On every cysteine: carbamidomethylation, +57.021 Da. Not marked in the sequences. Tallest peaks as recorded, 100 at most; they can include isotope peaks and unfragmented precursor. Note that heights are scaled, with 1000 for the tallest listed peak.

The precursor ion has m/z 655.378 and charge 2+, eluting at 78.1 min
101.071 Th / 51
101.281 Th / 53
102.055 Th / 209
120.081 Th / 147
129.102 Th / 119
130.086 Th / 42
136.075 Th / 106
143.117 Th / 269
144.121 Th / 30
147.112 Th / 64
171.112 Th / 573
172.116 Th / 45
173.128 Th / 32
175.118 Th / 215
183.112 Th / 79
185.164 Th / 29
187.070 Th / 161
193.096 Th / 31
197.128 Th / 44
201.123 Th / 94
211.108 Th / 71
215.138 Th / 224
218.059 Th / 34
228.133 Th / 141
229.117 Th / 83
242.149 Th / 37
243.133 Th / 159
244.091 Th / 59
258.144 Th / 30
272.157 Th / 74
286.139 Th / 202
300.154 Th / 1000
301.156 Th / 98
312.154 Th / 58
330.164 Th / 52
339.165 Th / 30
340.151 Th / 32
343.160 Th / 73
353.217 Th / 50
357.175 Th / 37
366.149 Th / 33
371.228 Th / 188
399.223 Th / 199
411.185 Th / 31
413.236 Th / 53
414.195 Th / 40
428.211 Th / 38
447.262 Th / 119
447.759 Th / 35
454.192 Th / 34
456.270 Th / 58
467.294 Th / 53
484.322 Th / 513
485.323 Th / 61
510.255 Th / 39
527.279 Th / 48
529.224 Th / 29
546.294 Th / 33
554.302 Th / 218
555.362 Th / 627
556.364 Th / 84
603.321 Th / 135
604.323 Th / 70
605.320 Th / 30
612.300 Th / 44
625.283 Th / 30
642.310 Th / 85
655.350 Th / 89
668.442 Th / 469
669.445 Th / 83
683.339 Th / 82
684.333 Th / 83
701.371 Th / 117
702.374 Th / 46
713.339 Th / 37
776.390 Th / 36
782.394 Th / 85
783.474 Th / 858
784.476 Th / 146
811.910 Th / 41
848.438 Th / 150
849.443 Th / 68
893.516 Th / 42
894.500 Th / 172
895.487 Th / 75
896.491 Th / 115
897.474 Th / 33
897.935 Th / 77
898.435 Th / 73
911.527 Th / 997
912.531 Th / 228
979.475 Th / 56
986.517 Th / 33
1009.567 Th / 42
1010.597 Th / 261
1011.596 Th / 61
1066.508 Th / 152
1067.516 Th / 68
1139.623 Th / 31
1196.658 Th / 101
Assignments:
101.071: imm. Q
102.055: imm. E
143.117: a2
144.121: a2+i
171.112: b2
172.116: b2+i
175.118: y1
187.070: internal GE
201.123: internal EV-CO
211.108: internal EV-H2O
228.133: internal VQ
229.117: internal EV
244.091: internal QD
272.157: a3
286.139: internal GEV
300.154: b3
301.156: b3+i
339.165: internal EVQ-H2O
343.160: internal VQD
357.175: internal EVQ
371.228: a4
399.223: b4
414.195: internal GEVQ
428.211: internal QDIA
447.262: y8-H2O^2
456.270: y8^2
467.294: y4-NH3
484.322: y4
485.323: y4+i
510.255: b5-NH3
527.279: b5
555.362: y5
556.364: y5+i
625.283: b6-NH3
642.310: b6
668.442: y6
669.445: y6+i
783.474: y7
784.476: y7+i
893.516: y8-H2O
894.500: y8-NH3
911.527: y8
912.531: y8+i
1010.597: y9
1011.596: y9+i
1196.658: y11
Peptide call: LGEVQDIAPLVR
Estimated probability: 0.99
Alternatives: n/a
Calculated monoisotopic mass: 1308.7402 Da
Backbone bonds with an ion: 9 of 11
Neutral mass: 1308.741 Da
Residues whose order the peaks leave open: P9-V11

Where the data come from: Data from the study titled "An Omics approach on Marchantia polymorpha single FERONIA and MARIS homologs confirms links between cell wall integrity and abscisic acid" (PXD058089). Sample source (organism): Marchantia polymorpha. Sample details: run type: fraction series; material: thallus with rhizoids; pooled conditions: Tak-1, Tak-2, Mpfer-1, Mpmri-1; extract: strong cation exchange fractionation; fraction: SCX fraction 7. The proteins were cleaved with trypsin. Note that the data were acquired on Q Exactive Plus with HCD fragmentation.